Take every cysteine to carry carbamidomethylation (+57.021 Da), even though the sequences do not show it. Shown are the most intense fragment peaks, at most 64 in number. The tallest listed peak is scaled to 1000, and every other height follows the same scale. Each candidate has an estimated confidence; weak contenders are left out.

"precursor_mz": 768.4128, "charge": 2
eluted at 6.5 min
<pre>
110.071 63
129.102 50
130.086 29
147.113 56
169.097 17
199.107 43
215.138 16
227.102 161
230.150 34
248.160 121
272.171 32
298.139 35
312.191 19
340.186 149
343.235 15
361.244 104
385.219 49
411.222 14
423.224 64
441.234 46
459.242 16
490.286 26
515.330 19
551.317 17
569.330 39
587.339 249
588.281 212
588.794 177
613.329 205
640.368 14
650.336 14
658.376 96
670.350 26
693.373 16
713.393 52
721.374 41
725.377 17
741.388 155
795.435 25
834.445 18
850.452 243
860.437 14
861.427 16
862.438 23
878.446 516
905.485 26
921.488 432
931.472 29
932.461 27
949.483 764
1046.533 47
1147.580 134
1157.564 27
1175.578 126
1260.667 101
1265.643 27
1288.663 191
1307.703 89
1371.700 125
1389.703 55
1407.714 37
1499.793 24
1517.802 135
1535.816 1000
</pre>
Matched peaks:
Imm-H 110.071
y1-18 129.102
y1-17 130.086
y1 147.113
internal AP 169.097
internal PE-28 199.107
internal LT 215.138
internal PE 227.102
y2-18 230.150
y2 248.160
internal APE 298.139
internal PEL 340.186
y3-18 343.235
y3 361.244
b3 385.219
internal APEL 411.222
internal PELT 441.234
y4 490.286
y5-18 569.330
y5 587.339
b5 613.329
y6-18 640.368
y6 658.376
b6 670.350
a7 713.393
b7 741.388
y7 795.435
a8 850.452
b8-18 860.437
b8-17 861.427
b8 878.446
y9-18 905.485
a9 921.488
b9-18 931.472
b9-17 932.461
b9 949.483
b10 1046.533
a11 1147.580
b11-18 1157.564
b11 1175.578
a12 1260.667
b12 1288.663
y12 1307.703
b13-18 1371.700
b13 1389.703
precursor 1535.816
ID: IDRLDGAHAPELTK (prob. 99%)
Modifications: none; Molecular formula: C66H110N20O22; Mass error: +0.5 ppm; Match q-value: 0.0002; Observed mass: 1534.811 Da; Order not shown by the fragments: I1-D2, L4-D5

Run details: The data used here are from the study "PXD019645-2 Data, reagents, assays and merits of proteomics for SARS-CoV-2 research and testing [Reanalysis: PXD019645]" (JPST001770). Digest: trypsin. Which instrument? Orbitrap Fusion Lumos.